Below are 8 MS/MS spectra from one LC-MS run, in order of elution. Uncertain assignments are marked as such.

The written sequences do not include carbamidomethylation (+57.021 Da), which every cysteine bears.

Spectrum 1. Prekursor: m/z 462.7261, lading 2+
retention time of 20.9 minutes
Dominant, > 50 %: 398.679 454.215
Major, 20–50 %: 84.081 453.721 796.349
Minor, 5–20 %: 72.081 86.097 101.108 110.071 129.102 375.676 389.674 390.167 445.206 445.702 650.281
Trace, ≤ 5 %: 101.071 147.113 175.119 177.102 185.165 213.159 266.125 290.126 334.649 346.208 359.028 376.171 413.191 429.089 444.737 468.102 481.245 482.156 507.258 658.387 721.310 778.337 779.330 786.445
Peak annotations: y1 147.113; y3 346.208; y7++ 413.191; b2 213.159; b6 650.281; b7 778.337; y1-H2O 129.102; y4-NH3 482.156; a2 185.165; p-H2O++ 453.721; p-NH3++ 454.215; immonium V 72.081; immonium K-NH3 84.081; immonium L/I 86.097; immonium Q 101.071; immonium K 101.108
Top candidate: VLVNDAQK and a calcium ion in place of two protons (+37.947 Da), position not fixed by the fragments
Match probability: 0.50

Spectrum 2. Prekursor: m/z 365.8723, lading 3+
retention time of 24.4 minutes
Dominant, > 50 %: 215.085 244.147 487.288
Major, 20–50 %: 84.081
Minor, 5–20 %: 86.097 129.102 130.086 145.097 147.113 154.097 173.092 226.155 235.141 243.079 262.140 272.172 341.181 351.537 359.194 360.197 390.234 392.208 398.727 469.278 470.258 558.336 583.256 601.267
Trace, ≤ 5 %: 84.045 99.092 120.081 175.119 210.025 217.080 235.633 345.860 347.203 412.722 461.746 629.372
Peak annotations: y1 175.119; y2 272.172; y6++ 392.208; y7++ 470.258; b6++ 412.722; y7-NH3++ 461.746; a1 129.102; p-NH3+++ 360.197; immonium E-H2O 84.045; immonium L/I 86.097
Top candidate: [Carbamyl]-LRPEREPR
Match probability: 0.35

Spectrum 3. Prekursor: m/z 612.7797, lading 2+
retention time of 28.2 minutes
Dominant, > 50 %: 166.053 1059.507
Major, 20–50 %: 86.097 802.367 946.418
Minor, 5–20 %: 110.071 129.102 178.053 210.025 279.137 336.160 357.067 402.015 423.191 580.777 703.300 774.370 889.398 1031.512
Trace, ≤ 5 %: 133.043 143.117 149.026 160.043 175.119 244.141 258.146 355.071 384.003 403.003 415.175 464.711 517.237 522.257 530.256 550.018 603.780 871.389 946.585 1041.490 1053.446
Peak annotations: y1 166.053; y2 279.137; y3 336.160; y4 423.191; y5 522.257; b2 244.141; b5 517.237; b7 703.300; b8 802.367; b9 889.398; b10 946.418; b11 1059.507; b11++ 530.256; b9-H2O 871.389; b10-H2O++ 464.711; b11-H2O 1041.490; a8 774.370; a11 1031.512; p-CH4SO++ 580.777; p-H2O++ 603.780; SGL internal 258.146; immonium L/I 86.097
Top candidate: SRSGEGEVSGLM[Oxidation]
Match probability: 0.99

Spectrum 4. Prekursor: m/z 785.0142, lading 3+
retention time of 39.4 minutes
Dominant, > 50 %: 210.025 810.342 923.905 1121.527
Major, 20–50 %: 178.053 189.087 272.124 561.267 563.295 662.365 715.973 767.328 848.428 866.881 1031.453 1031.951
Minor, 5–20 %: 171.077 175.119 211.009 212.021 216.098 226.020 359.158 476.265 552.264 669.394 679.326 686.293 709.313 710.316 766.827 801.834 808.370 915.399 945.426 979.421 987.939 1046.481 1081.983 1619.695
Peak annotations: y1 175.119; y5 679.326; y6 808.370; y7 945.426; y8 1046.481; y11++ 709.313; y12++ 766.827; y13++ 810.342; y14++ 866.881; y15++ 923.905; y16++ 987.939; y17++ 1031.453; y18++ 1081.983; b2 189.087; y13-NH3++ 801.834; y15-NH3++ 915.399; y16-NH3++ 979.421; b2-H2O 171.077; b3-H2O 272.124; b4-H2O 359.158; SQ internal 216.098; y12++ isotope 767.328; y17++ isotope 1031.951
Top candidate: STTSQNISDENQTHEMIMER picked at isotope +2
Match probability: 0.99

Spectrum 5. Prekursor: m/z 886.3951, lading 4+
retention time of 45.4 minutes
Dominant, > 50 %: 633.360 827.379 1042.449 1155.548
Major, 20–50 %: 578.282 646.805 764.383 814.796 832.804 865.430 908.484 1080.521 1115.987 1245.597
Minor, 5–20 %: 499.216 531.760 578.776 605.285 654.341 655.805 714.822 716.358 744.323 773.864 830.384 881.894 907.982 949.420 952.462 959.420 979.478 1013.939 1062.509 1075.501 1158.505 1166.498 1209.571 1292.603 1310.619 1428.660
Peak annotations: y7 830.384; y8 959.420; y10 1155.548; y10++ 578.282; y13 1428.660; y13++ 714.822; y15++ 827.379; y17++ 949.420; y18++ 1013.939; y19++ 1042.449; y20++ 1115.987; y20+++ 744.323; y21++ 1166.498; b6 764.383; b7 865.430; b8 952.462; b9 1080.521; b10 1209.571; b10++ 605.285; b11 1310.619; b11++ 655.805; b9-H2O 1062.509; b9-H2O++ 531.760; b11-H2O 1292.603; b11-H2O++ 646.805; PQGSE internal 499.216
Top candidate: TEYKELTSQETFGEEDPQGSEPVEACDHISK picked at isotope +2
Match probability: 0.90

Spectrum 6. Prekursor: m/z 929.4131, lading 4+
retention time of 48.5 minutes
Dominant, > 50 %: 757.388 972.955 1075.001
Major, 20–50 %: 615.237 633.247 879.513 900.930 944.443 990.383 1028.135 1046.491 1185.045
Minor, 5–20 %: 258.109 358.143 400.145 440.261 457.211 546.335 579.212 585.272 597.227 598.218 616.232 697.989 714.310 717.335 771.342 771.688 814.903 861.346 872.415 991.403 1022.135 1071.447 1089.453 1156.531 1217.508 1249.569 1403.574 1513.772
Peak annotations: y5 546.335; y8 879.513; y8++ 440.261; y14 1513.772; y14++ 757.388; y15++ 814.903; y16++ 872.415; y17++ 900.930; y18++ 944.443; y19++ 972.955; y20++ 1046.491; y20+++ 697.989; y21++ 1075.001; y22++ 1156.531; y23++ 1185.045; y24++ 1249.569; y29+++ 1028.135; b7 633.247; b9 861.346; b10 990.383; b11 1089.453; b12 1217.508; b14 1403.574; b5-H2O 400.145; b7-H2O 615.237; b11-H2O 1071.447; QE internal 258.109; PME internal 358.143; PMEV internal 457.211; PMEVQ internal 585.272; PMEVQE internal 714.310
Top candidate: Q[Deamidated]GSGSSQPMEVQEGYGFGSGDDPYSSAEPHVSGVKR
Match probability: 0.70
Also possible: QGSGSSQ[Deamidated]PMEVQEGYGFGSGDDPYSSAEPHVSGVKR [0.15]

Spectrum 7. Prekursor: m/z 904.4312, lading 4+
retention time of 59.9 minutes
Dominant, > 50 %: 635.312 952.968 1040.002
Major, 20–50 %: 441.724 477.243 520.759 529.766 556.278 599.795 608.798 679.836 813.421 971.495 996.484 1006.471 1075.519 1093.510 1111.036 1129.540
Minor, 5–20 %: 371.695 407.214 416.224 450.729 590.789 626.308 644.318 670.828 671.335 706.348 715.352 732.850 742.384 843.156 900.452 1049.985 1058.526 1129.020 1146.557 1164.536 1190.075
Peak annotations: y19++ 1006.471; y20++ 1049.985; y21++ 1093.510; y22++ 1129.020; y23++ 1164.536; b4 416.224; b8 742.384; b8++ 371.695; b9 813.421; b9++ 407.214; b10 900.452; b10++ 450.729; b11 971.495; b12 1058.526; b12++ 529.766; b14++ 608.798; b15++ 644.318; b16++ 679.836; b17++ 715.352; b10-H2O++ 441.724; b11-H2O++ 477.243; b12-H2O++ 520.759; b13-H2O++ 556.278; b14-H2O++ 599.795; b15-H2O++ 635.312; b16-H2O++ 670.828; b17-H2O++ 706.348; b16-H2O++ isotope 671.335
Top candidate: RSTAPSAAASASASAAASSPAGGGAEALELLEH[Oxidation]CGVCR
Match probability: 0.30
Also possible: RSTAPSAAASASASAAASSP[Oxidation]AGGGAEALELLEHCGVCR [0.10]

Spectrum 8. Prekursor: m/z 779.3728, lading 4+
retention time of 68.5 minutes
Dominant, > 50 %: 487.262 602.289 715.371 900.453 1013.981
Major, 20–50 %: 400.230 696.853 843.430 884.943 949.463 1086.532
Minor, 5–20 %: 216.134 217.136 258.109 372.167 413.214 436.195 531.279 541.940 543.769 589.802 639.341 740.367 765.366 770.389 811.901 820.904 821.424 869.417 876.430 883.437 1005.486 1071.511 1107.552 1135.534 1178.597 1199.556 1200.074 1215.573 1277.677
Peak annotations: y3 400.230; y4 487.262; y5 602.289; y6 715.371; y7 843.430; y8 900.453; y9 1086.532; y9++ 543.769; y10 1215.573; b2 216.134; b5 531.279; b10 1107.552; b11 1178.597; b11++ 589.802; b12 1277.677; b12++ 639.341; b13++ 696.853; b14++ 770.389; b15++ 820.904; b16++ 884.943; b17++ 949.463; b18++ 1013.981; b20++ 1135.534; b21++ 1199.556; y7-H2O++ 413.214; y8-NH3 883.437; b15-H2O++ 811.901; QE internal 258.109; WGQ internal 372.167
Top candidate: SKESVSFKDVAVDFTQEEWGQLDSPQR picked at isotope +2
Match probability: 0.90

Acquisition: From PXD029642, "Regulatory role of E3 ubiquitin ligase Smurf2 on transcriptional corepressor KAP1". Organism(s): Homo sapiens. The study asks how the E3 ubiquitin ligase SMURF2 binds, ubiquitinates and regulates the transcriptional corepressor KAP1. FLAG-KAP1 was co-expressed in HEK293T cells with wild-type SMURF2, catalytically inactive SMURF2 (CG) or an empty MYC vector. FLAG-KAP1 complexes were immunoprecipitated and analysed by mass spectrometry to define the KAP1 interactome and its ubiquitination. Sample details: strain: HEK293T; material: cells; genotype: FLAG-KAP1 overexpression. The proteins were cleaved with trypsin. MS/MS on Q Exactive, fragmentation by HCD.